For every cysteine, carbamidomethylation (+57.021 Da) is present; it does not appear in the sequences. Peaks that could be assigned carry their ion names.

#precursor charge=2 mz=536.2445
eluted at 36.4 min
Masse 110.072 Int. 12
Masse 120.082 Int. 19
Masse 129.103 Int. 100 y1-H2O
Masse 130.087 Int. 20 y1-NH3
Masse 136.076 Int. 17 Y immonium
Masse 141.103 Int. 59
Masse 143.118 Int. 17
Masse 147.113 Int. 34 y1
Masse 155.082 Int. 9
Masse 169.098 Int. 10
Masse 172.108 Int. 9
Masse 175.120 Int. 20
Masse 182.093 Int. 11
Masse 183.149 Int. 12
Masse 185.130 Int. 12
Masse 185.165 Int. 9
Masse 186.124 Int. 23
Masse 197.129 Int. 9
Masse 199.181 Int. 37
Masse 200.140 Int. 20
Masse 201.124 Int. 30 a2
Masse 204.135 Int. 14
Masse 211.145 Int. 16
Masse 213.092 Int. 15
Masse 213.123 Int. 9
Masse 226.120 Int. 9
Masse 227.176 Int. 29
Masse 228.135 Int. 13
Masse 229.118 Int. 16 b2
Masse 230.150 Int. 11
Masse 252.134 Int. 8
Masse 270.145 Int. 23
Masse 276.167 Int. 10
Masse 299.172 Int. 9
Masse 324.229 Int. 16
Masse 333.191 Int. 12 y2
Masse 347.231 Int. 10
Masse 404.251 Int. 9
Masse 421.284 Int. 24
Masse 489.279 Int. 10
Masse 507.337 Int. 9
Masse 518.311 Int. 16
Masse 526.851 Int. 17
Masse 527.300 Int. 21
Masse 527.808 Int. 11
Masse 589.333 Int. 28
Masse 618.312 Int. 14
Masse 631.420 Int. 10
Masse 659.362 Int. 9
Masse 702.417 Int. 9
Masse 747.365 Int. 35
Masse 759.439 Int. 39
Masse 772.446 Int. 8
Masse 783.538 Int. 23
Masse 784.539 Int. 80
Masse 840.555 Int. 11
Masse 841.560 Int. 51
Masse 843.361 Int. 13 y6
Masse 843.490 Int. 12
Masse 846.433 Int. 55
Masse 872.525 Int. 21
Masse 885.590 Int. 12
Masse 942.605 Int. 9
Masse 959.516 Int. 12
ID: VETDMYWK (fairly high, 90%)
Elemental formula: C49H70N10O15S
Monoisotopic mass: 1070.4743 Da
Bonds covered: 3 of 7
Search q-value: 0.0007
Precursor neutral mass: 1070.474 Da

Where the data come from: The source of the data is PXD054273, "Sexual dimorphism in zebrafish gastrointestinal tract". Sample origin: Danio rerio. Protein cleavage by trypsin. Setup: Q Exactive HF, HCD.